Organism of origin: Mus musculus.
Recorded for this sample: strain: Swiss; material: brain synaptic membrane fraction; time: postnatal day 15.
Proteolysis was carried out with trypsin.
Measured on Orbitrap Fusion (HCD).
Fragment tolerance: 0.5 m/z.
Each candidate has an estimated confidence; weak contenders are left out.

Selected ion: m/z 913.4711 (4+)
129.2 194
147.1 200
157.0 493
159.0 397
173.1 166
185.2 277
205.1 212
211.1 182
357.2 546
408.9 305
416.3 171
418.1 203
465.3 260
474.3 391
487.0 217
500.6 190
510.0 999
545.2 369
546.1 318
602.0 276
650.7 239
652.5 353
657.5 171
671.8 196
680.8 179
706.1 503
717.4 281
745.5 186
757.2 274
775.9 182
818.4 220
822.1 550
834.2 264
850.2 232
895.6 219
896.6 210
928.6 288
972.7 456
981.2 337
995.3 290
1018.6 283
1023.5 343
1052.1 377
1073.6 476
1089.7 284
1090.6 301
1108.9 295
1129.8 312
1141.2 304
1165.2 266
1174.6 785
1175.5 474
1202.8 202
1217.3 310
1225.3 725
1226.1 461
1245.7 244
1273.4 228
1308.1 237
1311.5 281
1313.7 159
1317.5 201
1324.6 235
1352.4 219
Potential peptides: {"YRASPSATLAALTGSTISNTLKEDQAANTSCGLPLK": "probable, 90%"}
Mods: none; Theoretical neutral mass: 3649.8621 Da; Error: -1.9 ppm; Protein match: HECT domain E3 ubiquitin protein ligase 4 (Hectd4, E9Q2E4); Protein positions: 487-522; Residues the ladder does not order: Y1-T8, L12-T13, S15-T16, I17-A26, A27-N28, S30-L33, P34-L35
Peak labels: 147.1 -> y1 +K; 357.2 -> y3 +PL; 717.4 -> y7; 818.4 -> y8 +T; 1052.1 -> y20 2+; 1174.6 -> y23 2+ +GST; 834.2 -> b8; 418.1 -> b8 2+; 474.3 -> b9 2+ +L; 1018.6 -> b10 +A; 510.0 -> b10 2+; 1089.7 -> b11 +A; 545.2 -> b11 2+; 652.5 -> b13 2+ +LT; 680.8 -> b14 2+ +G; 1324.6 -> b26 2+; 129.2 -> y1-H2O; 602.0 -> b12 2+ or y12 2+; 1202.8 -> b12 or y12; 1225.3 -> y24 2+ or b24 2+; 1317.5 -> y13 or y26 2+